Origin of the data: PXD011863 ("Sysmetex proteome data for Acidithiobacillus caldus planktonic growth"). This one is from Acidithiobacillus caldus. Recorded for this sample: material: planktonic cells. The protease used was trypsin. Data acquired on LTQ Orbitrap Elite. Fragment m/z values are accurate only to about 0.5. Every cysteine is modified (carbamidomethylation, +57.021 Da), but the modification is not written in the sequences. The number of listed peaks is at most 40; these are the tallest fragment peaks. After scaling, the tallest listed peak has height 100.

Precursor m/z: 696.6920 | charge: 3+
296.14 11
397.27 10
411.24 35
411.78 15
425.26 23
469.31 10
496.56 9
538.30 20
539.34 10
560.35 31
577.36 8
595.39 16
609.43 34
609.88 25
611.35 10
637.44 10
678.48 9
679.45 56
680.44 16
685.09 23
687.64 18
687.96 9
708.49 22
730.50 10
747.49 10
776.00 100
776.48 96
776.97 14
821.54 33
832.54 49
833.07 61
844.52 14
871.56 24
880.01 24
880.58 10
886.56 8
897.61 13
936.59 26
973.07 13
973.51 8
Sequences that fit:
- (-17.03)-QIAELGIYPALDPLDSFSR | 99%
Modified residues: cyclisation to pyroglutamate on the N-terminus; Elemental formula: C96H146N22O30; Calculated mass: 2087.0575 Da; Bonds covered: 9 of 18; Species: Acidithiobacillus caldus; Precursor neutral mass: 2087.054 Da; Residues the ladder does not order: Q1-A3, P9-L11, P13-L14, D15-R19
Peak identities:
296.14 11 b3
397.27 10 a4
411.24 35 y7^2
411.78 15 ?
425.26 23 b4
469.31 10 ?
496.56 9 ?
538.30 20 b5
539.34 10 ?
560.35 31 ?
577.36 8 ?
595.39 16 b6
609.43 34 y11^2
609.88 25 ?
611.35 10 y5
637.44 10 ?
678.48 9 ?
679.45 56 ?
680.44 16 ?
685.09 23 ?
687.64 18 ?
687.96 9 ?
708.49 22 b7
730.50 10 b14-18^2
747.49 10 y13^2
776.00 100 y14^2
776.48 96 ?
776.97 14 ?
821.54 33 y7
832.54 49 y15^2
833.07 61 ?
844.52 14 ?
871.56 24 b8
880.01 24 ?
880.58 10 ?
886.56 8 ?
897.61 13 ?
936.59 26 y8
973.07 13 ?
973.51 8 ?